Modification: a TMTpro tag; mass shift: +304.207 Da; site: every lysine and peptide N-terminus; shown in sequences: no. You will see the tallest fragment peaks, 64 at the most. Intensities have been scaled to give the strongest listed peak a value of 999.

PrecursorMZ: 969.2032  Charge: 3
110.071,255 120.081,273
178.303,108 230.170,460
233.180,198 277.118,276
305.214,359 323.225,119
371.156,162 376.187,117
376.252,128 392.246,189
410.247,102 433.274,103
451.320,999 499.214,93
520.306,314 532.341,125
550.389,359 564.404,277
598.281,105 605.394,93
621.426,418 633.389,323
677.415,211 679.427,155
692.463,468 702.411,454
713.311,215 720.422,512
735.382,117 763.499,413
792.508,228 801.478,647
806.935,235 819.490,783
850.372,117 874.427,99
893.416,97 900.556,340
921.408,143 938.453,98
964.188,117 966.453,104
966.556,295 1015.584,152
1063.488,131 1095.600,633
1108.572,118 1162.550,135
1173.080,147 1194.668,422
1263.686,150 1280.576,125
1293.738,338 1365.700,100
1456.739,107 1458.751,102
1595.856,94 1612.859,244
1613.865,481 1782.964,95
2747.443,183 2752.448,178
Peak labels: y1 = 451.320, y2 = 550.389, y3 = 621.426, y4 = 692.463, y5 = 763.499, y6 = 900.556, y7 = 1015.584, y13 = 1612.859, y13 2+ = 806.935, b1 = 392.246, b2 = 520.306, b3 = 633.389, b4 = 720.422, b5 = 819.490, b6 = 966.556, b7 = 1095.600, b8 = 1194.668, b9 = 1293.738, b4-H2O = 702.411, b5-H2O = 801.478, a3 = 605.394, int FE = 277.118, int PGTD = 371.156, int VFE = 376.187, int PGTDQ = 499.214, int PGTDQV = 598.281, imm(H) = 110.071, imm(F) = 120.081, intact tag = 305.214
Best candidate: SQLSVFEVVPGTDQVDHAAAVK - 99%
Bonds covered: 16 of 21 | Taxon: Mus musculus | Measured neutral mass: 2904.588 Da | Residues whose order the peaks leave open: P10-V15

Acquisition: In terms of species, the sample is from Mus musculus. Sample conditions: strain: C57BL/6J; genotype: wild type; mixed in run: ages 6, 15, 24 and 30 months. Protein digestion was performed with trypsin. Mass spectrometer: Orbitrap Fusion Lumos.